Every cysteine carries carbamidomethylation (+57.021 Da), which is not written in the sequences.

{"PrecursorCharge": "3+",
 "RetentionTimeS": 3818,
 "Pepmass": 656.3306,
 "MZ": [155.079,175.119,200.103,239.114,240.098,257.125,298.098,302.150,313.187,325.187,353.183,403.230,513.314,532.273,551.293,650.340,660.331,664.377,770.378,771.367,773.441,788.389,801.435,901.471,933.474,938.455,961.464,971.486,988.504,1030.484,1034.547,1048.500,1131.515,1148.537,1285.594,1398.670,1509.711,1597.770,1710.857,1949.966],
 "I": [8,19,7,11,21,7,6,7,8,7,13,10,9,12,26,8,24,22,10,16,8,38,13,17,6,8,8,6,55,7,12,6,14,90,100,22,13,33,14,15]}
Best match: QQIAQIHCSIQQELDR
Match confidence: 99%
Runners-up: none
PTMs: only the fixed ones
Formula: C81H135N27O28S
Theoretical neutral mass: 1965.9691 Da
Explained intensity: 87%
Bond coverage: 12 of 15
Measured neutral mass: 1965.970 Da
Order not shown by the fragments: A4-Q5, L14-D15
Interpreted peaks: 175.119 y1, 200.103 internal-AQ, 239.114 b2-H2O, 240.098 b2-NH3, 257.125 b2, 298.098 internal-HC, 313.187 internal-QIA, 353.183 b3-NH3, 403.230 y3, 532.273 y4, 551.293 b5-H2O, 660.331 y5, 664.377 b6-H2O, 770.378 y6-H2O, 771.367 y6-NH3, 788.389 y6, 801.435 b7-H2O, 901.471 y7, 961.464 b8-H2O, 971.486 y8-NH3, 988.504 y8, 1048.500 b9-H2O, 1131.515 y9-NH3, 1148.537 y9, 1285.594 y10, 1398.670 y11, 1509.711 y12-NH3, 1597.770 y13, 1710.857 y14

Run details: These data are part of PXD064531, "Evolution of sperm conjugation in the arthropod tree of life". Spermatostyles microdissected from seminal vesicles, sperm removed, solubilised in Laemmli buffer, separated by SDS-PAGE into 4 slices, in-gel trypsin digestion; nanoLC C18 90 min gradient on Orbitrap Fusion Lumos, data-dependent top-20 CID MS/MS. Sample conditions: organism: Cuerna striata; material: spermatostyles (pooled from several males); extract: SDS-PAGE gel slice, in-gel tryptic digest; fraction: gel slice 4. Proteins were digested with trypsin. The mass spectrometer used for acquisition was Orbitrap Fusion Lumos.